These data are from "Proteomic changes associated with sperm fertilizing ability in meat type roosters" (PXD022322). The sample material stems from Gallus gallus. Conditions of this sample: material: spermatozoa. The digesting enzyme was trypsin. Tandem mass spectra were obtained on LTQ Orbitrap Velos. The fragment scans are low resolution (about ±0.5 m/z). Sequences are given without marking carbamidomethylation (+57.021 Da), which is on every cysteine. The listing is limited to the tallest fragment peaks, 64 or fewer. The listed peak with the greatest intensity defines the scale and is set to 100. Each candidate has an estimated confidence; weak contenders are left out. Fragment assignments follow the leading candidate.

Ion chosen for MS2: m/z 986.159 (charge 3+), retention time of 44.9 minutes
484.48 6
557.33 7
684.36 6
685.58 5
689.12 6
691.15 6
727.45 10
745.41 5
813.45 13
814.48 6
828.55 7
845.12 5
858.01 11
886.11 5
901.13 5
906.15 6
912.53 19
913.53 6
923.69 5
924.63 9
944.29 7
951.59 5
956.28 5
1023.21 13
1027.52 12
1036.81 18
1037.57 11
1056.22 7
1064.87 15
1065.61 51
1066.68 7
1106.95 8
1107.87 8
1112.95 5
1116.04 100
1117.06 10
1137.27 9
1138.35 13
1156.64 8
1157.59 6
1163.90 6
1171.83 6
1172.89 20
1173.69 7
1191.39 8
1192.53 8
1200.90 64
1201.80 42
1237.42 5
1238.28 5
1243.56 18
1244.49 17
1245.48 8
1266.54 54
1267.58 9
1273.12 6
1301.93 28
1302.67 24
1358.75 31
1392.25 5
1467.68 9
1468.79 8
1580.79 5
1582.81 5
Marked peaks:
684.36: y6
813.45: y7 +E
912.53: y8 +V
1027.52: y9 +D
1156.64: y10 +E
1243.56: y11 +S
1467.68: y13 +SH
1580.79: y14 +L
923.69: y17++ +GHA
1036.81: y19++ +PE
1064.87: y20++ +G
1200.90: y23++ +GIT
1266.54: y24++ +M
1301.93: y25++ +A
557.33: b5
727.45: b7 +GI
828.55: b8 +T
689.12: b14++
745.41: b15++ +L
901.13: b18++ +SHS
1023.21: b20++ +ED
1137.27: b22++ +VE
1172.89: b23++ +A
814.48: y7 isotope
913.53: y8 isotope
1157.59: y10 isotope
1244.49: y11 isotope
1468.79: y13 isotope
Candidate: KLLAMGITGPEGHALSHSEDVEAEATHR
Reliability: 0.99
Monoisotopic mass: 2955.4509 Da | Bonds covered: 16 of 27 | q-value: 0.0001 | Order not fixed by the main ion series: K1-L3, G6-I7, P10-E11, G12-A14, S16-H17, E24-R28